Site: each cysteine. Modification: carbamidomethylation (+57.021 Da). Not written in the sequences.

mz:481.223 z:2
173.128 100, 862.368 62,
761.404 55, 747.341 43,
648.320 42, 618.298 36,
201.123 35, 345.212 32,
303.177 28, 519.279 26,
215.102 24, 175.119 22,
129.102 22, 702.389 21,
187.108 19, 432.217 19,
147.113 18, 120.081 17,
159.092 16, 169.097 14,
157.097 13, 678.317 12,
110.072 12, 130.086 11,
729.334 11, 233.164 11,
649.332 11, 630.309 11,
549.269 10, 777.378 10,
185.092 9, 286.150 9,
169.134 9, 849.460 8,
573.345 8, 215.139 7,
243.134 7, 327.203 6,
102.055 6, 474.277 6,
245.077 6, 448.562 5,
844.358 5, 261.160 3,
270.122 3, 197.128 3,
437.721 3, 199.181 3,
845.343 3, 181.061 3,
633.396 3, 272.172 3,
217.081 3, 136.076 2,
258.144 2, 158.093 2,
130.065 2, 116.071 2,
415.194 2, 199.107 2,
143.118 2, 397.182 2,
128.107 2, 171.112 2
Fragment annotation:
y1: 175.12
y2: 303.18
y3: 432.22
y4: 618.30
y5: 747.34
y6: 862.37
b2: 215.10
y1-NH3: 158.09
y2-NH3: 286.15
y3-NH3: 415.19
y5-H2O: 729.33
y6-H2O: 844.36
y6-NH3: 845.34
a2: 187.11
imm(E): 102.06
imm(W): 159.09
Candidate: VDEWEQR, 99%
Modified residues: none; Monoisotopic mass: 960.4301 Da; Bonds covered: 6 of 6; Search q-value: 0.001

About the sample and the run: The proteins were cleaved with trypsin. Note that the instrument was Q Exactive.